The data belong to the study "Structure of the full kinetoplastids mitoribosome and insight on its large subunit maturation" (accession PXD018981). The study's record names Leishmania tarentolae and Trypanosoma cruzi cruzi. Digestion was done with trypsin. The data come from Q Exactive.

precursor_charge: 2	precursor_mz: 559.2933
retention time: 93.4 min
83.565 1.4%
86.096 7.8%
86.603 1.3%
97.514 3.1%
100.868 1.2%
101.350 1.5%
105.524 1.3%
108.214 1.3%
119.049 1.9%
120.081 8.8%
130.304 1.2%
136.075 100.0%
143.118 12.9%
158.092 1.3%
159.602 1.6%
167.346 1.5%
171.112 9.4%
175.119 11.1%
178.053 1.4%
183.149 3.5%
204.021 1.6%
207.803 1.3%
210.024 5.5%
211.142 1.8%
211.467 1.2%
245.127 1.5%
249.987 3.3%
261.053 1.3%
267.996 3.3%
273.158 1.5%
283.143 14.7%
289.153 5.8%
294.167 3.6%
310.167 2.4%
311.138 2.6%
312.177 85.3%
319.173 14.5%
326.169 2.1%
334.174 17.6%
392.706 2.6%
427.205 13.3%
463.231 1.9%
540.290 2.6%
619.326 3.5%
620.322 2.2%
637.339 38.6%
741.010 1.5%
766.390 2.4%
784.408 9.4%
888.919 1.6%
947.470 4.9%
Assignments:
y1 175.119
y2 312.177
y3 427.205
y4 540.290
y5 637.339
y5²⁺ 319.173
y6 784.408
y6²⁺ 392.706
y7 947.470
b2 171.112
b3 334.174
y1-NH3 158.092
y2-H2O 294.167
b4-H2O 463.231
a2 143.118
internal PI-CO 183.149
internal PI 211.142
internal FP 245.127
internal YF-CO 283.143
internal YF 311.138
internal PIN(deam) 326.169
imm L/I 86.096
imm F 120.081
imm Y 136.075
Rank 1: GLYFPIN(deam)HR
Reliability: almost certain
Chemical formula: C53H76N14O13
Theoretical neutral mass: 1116.5716 Da
Explained intensity: 87%
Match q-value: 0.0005
Neutral mass: 1116.572 Da
Order not fixed by the main ion series: G1-L2